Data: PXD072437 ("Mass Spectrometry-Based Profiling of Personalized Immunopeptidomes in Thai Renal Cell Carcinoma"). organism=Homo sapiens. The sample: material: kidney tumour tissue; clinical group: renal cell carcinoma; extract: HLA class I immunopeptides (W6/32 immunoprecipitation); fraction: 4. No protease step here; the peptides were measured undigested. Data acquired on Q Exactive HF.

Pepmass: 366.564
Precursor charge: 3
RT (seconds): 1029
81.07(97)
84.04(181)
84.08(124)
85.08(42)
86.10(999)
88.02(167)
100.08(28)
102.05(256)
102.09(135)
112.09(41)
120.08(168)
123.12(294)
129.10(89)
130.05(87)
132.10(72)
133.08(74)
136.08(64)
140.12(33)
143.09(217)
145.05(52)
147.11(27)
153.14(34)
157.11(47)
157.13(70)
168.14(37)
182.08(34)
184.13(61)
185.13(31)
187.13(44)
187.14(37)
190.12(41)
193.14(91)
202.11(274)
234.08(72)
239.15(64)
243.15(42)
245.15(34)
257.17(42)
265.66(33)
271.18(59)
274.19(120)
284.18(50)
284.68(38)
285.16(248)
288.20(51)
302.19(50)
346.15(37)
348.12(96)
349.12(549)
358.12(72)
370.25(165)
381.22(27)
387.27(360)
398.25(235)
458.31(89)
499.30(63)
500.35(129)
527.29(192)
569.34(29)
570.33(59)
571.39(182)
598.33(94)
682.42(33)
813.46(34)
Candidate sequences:
  RQLEAIVRI (confidence 99%)
Modified residues: none; Chemical formula: C48H88N16O13; Monoisotopic mass: 1096.6717 Da; Explained intensity: 47%; Protein match: DNA replication licensing factor MCM5 (MCM5, P33992); Position in protein: 611-619
Peaks accounted for: 132.10 = y1; 288.20 = y2; 387.27 = y3; 500.35 = y4; 571.39 = y5; 285.16 = b2; 398.25 = b3; 527.29 = b4; 598.33 = b5; 271.18 = y2-NH3; 682.42 = y6-H2O; 381.22 = b3-NH3; 257.17 = a2; 370.25 = a3; 499.30 = a4; 570.33 = a5; 84.04 = Imm-E-H2O; 86.10 = Imm-L/I; 102.05 = Imm-E; 112.09 = Imm-R-NH3